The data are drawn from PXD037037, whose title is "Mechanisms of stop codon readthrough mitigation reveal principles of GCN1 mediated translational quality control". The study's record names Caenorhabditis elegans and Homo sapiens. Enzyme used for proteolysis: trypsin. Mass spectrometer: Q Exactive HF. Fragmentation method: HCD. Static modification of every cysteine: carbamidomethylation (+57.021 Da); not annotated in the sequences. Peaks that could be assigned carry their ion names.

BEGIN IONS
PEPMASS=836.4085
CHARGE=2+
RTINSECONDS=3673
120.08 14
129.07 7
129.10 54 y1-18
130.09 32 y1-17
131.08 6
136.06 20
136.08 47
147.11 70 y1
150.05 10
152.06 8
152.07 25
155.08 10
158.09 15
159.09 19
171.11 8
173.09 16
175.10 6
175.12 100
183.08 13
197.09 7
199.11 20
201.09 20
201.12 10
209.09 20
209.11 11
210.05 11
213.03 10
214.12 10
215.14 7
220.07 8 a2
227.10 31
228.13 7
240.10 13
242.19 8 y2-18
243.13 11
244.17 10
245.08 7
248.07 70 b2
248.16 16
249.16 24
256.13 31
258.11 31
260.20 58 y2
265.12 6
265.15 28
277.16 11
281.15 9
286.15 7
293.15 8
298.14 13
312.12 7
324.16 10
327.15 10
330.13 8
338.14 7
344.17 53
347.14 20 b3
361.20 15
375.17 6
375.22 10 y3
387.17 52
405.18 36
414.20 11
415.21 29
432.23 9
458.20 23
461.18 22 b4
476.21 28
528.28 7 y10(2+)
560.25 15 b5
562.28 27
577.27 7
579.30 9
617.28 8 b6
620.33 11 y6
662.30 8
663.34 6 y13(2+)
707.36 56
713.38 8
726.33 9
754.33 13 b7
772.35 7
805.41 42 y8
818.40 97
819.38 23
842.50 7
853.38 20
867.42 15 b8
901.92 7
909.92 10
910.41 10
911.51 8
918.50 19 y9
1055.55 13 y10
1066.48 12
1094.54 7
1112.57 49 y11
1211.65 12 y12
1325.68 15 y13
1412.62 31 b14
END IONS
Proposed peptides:
#1 SCVNVGHLGQSSADLK | near certain
Mods: only the fixed ones
Monoisotopic mass: 1670.8046 Da
Precursor error: -1.3 ppm
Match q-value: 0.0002
Organism: Caenorhabditis elegans
Neutral mass: 1670.802 Da